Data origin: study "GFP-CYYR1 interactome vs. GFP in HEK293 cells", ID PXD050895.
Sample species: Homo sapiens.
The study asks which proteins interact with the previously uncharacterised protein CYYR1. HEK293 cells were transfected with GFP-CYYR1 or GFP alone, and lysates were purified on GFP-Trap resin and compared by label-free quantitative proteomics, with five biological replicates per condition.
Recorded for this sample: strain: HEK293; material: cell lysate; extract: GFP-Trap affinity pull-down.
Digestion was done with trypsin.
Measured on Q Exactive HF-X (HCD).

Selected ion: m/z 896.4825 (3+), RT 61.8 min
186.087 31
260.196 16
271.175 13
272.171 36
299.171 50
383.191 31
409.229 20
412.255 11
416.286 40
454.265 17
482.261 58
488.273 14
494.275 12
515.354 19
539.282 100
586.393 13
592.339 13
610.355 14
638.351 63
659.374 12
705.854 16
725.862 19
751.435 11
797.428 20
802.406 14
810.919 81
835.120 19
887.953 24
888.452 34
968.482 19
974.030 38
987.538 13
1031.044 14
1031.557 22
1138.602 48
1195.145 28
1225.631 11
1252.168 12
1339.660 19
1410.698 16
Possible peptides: {"NALLSQNPEKFVYPVPYTTRPPR": 0.90}
Mods: none
Calculated monoisotopic mass: 2686.4231 Da
Mass error: +0.9 ppm
Explained intensity: 45%
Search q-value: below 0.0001
Source protein: 55 kDa erythrocyte membrane protein (MPP1, Q00013)
Position in protein: 300-322
Protein's organism: Homo sapiens
Order not shown by the fragments: N1-A2, S5-Q6, P8-Y13, P14-V15, P16-P21, P22-R23
What each peak is: 186.087 (b2), 271.175 (a3), 272.171 (y2), 299.171 (b3), 412.255 (b4), 482.261 (b5-NH3), 494.275 (y8 2+), 539.282 (b10-H2O 2+), 592.339 (y10 2+), 974.030 (y16 2+), 987.538 (y8), 1031.044 (y17 2+), 1138.602 (y19 2+), 1195.145 (y20 2+), 1225.631 (b11-NH3)